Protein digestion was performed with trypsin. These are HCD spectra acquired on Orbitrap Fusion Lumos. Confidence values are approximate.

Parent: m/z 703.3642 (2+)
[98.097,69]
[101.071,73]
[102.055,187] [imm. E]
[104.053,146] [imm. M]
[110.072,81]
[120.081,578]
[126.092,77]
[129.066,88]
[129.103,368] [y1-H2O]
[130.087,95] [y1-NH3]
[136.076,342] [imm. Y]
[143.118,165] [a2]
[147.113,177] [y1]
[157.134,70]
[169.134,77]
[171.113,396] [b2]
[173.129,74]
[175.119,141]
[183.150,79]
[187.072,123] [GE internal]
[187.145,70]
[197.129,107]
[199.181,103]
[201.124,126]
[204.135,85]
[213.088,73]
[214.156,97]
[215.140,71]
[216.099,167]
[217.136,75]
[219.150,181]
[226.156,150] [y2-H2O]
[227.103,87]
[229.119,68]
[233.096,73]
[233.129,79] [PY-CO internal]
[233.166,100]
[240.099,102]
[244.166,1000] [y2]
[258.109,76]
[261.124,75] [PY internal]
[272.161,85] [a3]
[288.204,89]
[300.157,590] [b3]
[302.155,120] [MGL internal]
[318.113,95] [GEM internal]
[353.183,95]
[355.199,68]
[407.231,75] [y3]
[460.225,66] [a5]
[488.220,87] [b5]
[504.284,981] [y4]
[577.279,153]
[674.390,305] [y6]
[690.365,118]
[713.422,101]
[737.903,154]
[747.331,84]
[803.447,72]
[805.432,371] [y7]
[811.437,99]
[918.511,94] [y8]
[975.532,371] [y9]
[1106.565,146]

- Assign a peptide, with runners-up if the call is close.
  {"LGEMGLMGIPYPK": 0.99}

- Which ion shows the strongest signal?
  It is y2 at m/z 244.166: the last 2 residues (PK), charge 1+.